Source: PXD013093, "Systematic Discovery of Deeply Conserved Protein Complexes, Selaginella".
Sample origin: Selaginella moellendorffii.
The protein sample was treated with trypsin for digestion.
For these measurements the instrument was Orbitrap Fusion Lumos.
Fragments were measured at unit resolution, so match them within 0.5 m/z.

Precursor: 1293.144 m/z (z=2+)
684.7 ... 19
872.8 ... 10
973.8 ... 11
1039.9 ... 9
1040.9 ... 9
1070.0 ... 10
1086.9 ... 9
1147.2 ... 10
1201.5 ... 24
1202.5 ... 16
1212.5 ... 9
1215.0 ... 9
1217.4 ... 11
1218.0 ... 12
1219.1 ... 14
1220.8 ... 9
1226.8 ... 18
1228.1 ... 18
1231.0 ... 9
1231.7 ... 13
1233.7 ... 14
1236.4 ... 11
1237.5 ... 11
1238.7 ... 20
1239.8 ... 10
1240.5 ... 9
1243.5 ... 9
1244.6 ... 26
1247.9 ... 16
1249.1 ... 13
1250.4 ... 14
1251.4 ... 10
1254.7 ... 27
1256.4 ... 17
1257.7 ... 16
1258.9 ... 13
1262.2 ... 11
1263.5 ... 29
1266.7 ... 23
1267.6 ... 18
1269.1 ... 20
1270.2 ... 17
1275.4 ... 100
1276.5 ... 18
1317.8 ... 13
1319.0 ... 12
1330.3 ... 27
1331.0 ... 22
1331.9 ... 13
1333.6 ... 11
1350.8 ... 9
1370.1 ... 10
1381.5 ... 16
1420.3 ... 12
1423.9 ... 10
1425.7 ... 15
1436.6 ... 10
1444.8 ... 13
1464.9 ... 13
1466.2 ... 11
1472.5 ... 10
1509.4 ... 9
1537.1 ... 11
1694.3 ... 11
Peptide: SPLYGTSADGTAFSGSLTSTPLEGLR
Assignment confidence: 0.90
Modified residues: none; Intensity explained: 4%; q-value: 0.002; Taxon: Selaginella moellendorffii; Measured neutral mass: 2584.273 Da
Fragment annotation:
1464.9,y14
1317.8,y13
1319.0,y13 isotope